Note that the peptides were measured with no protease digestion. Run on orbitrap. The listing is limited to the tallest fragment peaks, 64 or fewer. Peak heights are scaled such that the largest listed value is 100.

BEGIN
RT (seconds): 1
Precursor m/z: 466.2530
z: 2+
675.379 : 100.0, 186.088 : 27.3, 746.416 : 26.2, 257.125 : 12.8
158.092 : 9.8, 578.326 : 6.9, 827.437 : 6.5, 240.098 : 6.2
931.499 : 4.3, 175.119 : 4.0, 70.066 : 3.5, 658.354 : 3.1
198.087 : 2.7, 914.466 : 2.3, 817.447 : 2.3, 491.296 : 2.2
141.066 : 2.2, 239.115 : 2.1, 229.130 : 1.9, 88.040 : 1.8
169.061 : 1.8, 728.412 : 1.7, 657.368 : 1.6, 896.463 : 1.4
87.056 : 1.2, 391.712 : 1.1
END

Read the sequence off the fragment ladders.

The precursor is at m/z 466.2530, its charge is 2+, and its neutral mass is 930.491 Da.

In the y series, reading runs from the C-terminus and begins at water plus a proton (19.018):
y1 175.119: +156.101 = R
y 491.296: +316.177 = an unresolved gap
y 578.326: +87.030 = S
y 675.379: +97.053 = P
y 746.416: +71.037 = A
y 817.447: +71.031 = A
From the last y ion to the intact peptide (MH+): 114.05 = N

b series, N-terminal residue first, counted from a proton (1.007):
b2 186.088: +185.081 = possibly A + N, or G + Q
b3 257.125: +71.037 = A

Putting the steps together: NAAPS[gap 316.177]R. This is not a full sequence.

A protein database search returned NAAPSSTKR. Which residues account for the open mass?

STK accounts for the 316.177 gap (calc. 316.175).
Total: 930.488 Da calculated, 930.491 Da from the precursor.

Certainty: firm, 99%
Annotation:
y6 675.38
b2 186.09
y7 746.42
b3 257.13
a2 158.09
y5 578.33
b3-17 240.10
p 931.50
y1 175.12
imm P 70.07
y6-17 658.35
y8 817.45
y4 491.30
b3-18 239.12
a3 229.13
b2-17 169.06
y7-18 728.41
y6-18 657.37
a1 87.06